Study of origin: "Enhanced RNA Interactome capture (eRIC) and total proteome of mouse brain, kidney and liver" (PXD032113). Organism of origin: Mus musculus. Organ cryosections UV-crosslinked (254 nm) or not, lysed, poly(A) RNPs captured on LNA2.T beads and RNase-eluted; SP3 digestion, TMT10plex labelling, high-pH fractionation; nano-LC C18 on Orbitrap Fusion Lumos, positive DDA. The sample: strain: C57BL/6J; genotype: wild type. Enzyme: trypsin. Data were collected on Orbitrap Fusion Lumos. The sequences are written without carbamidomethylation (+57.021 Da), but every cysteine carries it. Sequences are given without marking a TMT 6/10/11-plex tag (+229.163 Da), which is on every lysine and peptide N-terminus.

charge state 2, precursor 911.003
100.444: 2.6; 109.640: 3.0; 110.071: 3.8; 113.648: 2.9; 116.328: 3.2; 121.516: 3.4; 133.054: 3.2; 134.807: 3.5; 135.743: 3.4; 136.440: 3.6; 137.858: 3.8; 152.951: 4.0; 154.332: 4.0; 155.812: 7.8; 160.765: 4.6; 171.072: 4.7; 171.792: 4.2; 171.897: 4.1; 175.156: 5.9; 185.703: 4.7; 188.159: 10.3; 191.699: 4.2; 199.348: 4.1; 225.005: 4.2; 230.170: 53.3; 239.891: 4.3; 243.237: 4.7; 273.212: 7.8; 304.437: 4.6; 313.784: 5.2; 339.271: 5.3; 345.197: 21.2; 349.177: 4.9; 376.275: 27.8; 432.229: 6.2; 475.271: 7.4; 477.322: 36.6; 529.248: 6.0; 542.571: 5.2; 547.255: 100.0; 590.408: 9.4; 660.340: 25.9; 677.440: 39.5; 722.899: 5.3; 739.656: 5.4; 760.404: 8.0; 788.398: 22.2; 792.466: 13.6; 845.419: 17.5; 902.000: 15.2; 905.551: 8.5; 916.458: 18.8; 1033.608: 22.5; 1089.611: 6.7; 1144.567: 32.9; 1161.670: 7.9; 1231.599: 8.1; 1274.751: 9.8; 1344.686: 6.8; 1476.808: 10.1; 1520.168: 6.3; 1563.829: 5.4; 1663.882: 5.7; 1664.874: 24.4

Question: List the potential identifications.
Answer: N[Deamidated]SDIQGALDSITK
Estimated confidence: high
Other contenders: nothing close

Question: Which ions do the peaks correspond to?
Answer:
230.170  tag ion
345.197  b1
376.275  y1
432.229  b2
477.322  y2
529.248  b3-H2O
547.255  b3
590.408  y3
660.340  b4
677.440  y4
760.404  a5
788.398  b5
792.466  y5
845.419  b6
902.000  precursor-H2O^2
905.551  y6
916.458  b7
1033.608  y8
1144.567  b9
1161.670  y9
1231.599  b10
1274.751  y10
1344.686  b11
1476.808  y12